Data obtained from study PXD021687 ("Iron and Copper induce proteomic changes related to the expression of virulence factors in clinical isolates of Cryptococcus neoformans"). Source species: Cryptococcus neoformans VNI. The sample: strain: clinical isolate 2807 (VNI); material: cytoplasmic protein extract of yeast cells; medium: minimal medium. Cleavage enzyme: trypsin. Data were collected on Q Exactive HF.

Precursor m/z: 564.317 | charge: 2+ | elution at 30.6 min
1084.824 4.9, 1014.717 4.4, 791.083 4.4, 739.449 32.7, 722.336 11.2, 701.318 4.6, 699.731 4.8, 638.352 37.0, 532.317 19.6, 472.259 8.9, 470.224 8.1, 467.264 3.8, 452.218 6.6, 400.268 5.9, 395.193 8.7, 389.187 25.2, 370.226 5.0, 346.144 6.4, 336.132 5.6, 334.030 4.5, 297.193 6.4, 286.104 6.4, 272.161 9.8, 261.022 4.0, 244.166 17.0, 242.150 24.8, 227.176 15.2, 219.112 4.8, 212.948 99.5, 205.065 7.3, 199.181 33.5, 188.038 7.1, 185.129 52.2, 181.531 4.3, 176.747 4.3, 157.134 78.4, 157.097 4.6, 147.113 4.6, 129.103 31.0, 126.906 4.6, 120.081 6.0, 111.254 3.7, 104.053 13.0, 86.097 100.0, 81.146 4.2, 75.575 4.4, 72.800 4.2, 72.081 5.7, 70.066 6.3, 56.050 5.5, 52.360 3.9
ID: ALGM[Oxidation]PLERPK (99%)
Mods: oxidation on M4
Elemental formula: C49H86N14O14S
Calculated mass: 1126.6169 Da
Matched intensity: 55%
Bonds covered: 6 of 9
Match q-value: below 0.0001
Protein: Citrate synthase (CNAG_00061, J9VHV5)
Location: 441-450
Protein's organism: Cryptococcus neoformans
Residues whose order the peaks leave open: A1-L2, P5-E7
Peak labels: y_1 147.113, y_2 244.166, y_3 400.268, y_6 739.449, y_6++ 370.226, y_8++ 472.259, b_2 185.129, b_3 242.150, b_4 389.187, y_1-H2O 129.103, a_2 157.134, parent-CH4SO++ 532.317, int(GM[Oxidation]) 205.065, imm(P) 70.066, imm(L/I) 86.097, imm(M) 104.053